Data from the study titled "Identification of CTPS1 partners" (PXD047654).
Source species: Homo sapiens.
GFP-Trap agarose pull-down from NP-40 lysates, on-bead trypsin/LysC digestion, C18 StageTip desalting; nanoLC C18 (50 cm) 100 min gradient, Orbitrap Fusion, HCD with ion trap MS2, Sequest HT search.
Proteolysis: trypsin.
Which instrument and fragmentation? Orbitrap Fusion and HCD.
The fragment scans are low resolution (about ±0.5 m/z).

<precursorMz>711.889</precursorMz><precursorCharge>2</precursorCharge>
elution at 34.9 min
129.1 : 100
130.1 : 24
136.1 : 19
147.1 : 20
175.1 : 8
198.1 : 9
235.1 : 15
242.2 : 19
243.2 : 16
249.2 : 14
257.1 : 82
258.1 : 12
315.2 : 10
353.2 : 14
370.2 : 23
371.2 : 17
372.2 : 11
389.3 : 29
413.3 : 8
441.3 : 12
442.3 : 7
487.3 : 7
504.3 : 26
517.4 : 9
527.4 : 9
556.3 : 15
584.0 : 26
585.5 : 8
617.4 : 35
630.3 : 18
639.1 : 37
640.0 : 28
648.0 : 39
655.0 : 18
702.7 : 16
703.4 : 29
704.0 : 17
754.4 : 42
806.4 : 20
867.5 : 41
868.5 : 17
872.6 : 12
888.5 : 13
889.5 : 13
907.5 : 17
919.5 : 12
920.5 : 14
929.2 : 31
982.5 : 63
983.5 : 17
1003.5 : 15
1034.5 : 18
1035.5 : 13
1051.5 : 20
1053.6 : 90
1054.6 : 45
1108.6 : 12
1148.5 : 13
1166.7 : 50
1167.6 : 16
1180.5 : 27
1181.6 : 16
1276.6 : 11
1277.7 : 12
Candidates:
  QKLEM(+15.99)M(+15.99)IKELK: 99%
Modifications: oxidation on M5 and oxidation on M6
Molecular formula: C61H111N15O19S2
Theoretical neutral mass: 1421.7622 Da
Matched intensity: 46%
Cleavages seen: 6 of 10
Observed mass: 1421.763 Da
Stretches of unproven order: E4-I7, E9-L10
Fragment matches:
129.1  y(1)-H2O
147.1  y(1)
242.2  y(2)-H2O
257.1  b(2)
353.2  b(3)-NH3
370.2  b(3)
389.3  y(3)
517.4  y(4)
527.4  y(8)²⁺
584.0  y(9)²⁺
639.1  b(10)²⁺ or y(10)-H2O²⁺
648.0  y(10)²⁺
888.5  b(7)-H2O
889.5  b(7)-NH3
1034.5  b(8)
1053.6  y(8)
1054.6  y(8) isotope
1166.7  y(9)
1167.6  y(9) isotope
1276.6  b(10)
1277.7  y(10)-NH3